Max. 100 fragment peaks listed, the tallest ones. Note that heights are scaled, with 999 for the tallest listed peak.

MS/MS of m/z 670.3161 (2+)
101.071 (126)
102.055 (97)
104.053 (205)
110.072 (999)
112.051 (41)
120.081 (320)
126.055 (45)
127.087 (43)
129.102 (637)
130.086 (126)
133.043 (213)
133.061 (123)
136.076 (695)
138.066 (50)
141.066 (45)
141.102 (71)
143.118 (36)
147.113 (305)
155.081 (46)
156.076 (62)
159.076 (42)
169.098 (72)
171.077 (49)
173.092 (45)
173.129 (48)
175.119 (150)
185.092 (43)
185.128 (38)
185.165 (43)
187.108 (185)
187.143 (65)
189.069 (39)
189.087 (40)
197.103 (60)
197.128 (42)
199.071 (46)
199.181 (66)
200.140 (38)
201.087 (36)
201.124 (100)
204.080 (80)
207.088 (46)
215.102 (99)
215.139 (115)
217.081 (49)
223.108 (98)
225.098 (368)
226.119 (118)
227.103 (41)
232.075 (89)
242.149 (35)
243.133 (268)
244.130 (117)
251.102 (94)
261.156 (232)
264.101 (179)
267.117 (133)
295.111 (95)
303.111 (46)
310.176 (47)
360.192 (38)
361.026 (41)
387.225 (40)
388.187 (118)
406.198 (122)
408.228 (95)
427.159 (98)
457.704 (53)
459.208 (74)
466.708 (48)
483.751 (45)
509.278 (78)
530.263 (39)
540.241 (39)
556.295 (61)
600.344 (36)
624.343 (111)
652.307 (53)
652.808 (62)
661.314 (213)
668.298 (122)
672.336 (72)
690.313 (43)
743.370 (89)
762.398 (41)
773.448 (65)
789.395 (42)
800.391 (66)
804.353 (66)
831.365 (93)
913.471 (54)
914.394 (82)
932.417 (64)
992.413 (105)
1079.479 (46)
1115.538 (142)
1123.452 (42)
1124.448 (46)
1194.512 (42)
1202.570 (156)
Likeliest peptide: HSSDLGAYTFNK
Probability: 99%
Mods: none | Calculated monoisotopic mass: 1338.6204 Da | Error: -2.1 ppm | Matched intensity: 51% | Protein: Uncharacterized protein (GL50803_0022543, A8BCJ6) | Protein positions: 387-398 | Taxon: Giardia intestinalis | Observed mass: 1338.618 Da | Residues whose order the peaks leave open: S3-D4
Assignments:
* 147.113 = y1
* 261.156 = y2
* 408.228 = y3
* 509.278 = y4
* 672.336 = y5
* 743.370 = y6
* 800.391 = y7
* 913.471 = y8
* 1115.538 = y10
* 1202.570 = y11
* 225.098 = b2
* 427.159 = b4
* 540.241 = b5
* 668.298 = b7
* 831.365 = b8
* 932.417 = b9
* 466.708 = b9^2+
* 1079.479 = b10
* 129.102 = y1-H2O
* 130.086 = y1-NH3
* 244.130 = y2-NH3
* 207.088 = b2-H2O
* 914.394 = b9-H2O
* 457.704 = b9-H2O^2+
* 197.103 = a2
* 661.314 = precursor-H2O^2+
* 242.149 = internal LGA
* 110.072 = Imm-H
* 120.081 = Imm-F
* 136.076 = Imm-Y

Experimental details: Material from Giardia lamblia ATCC 50803 was analysed. Experimental condition: material: trophozoite cells; medium: TYI-S-33; strain: WB-C6; genotype: parental, metronidazole sensitive. The proteins were cleaved with trypsin. Recorded with HCD fragmentation (instrument: Q Exactive Plus).